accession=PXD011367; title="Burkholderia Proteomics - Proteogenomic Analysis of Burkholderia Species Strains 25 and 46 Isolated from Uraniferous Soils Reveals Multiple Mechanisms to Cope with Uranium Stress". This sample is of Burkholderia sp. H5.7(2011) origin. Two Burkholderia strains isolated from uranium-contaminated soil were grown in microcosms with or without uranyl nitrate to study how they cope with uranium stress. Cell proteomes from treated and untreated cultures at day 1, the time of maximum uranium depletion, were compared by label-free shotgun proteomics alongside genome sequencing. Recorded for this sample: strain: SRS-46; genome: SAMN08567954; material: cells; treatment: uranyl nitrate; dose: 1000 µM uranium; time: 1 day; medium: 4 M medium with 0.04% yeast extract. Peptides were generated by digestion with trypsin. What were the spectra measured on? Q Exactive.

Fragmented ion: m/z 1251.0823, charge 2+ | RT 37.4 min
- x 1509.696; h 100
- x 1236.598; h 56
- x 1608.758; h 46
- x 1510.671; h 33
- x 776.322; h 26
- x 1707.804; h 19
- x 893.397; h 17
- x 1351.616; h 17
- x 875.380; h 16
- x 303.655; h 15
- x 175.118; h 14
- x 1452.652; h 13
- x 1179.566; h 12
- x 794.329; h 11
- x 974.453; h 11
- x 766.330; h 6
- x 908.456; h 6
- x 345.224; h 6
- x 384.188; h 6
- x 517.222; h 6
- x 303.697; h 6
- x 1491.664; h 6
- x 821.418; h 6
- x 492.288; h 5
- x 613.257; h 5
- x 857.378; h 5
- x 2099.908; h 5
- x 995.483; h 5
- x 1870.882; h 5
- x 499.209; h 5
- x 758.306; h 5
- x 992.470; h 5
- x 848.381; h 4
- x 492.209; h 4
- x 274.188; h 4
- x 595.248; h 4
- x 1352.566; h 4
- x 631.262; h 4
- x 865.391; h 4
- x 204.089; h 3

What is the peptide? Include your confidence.
TGTAADGGYVVGTDGPSSSSNQFAVR
Confidence: almost certain

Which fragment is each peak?
1509.696 = y15 | 1236.598 = y12 | 1608.758 = y16 | 776.322 = b9-H2O | 1707.804 = y17 | 893.397 = b10 | 1351.616 = y13 | 875.380 = b10-H2O | 175.118 = y1 | 1452.652 = y14 | 1179.566 = y11 | 794.329 = b9 | 974.453 = b11-H2O | 766.330 = a9 | 908.456 = y8 | 345.224 = y3 | 384.188 = b5-H2O | 517.222 = b6 | 1491.664 = y15-H2O | 821.418 = y7 | 492.288 = y4 | 613.257 = b8-H2O | 995.483 = y9 | 1870.882 = y18 | 499.209 = b6-H2O | 992.470 = b11 | 274.188 = y2 | 631.262 = b8

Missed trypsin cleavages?
None.

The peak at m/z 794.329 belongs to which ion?
That peak, m/z 794.329, is b9: the first 9 residues (TGTAADGGY), charge 1+.

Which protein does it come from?
Porin (C5615_26715, A0A2S8IHU5, Burkholderia cepacia), residues 352 to 377; it is shared, with other genes numbering 10.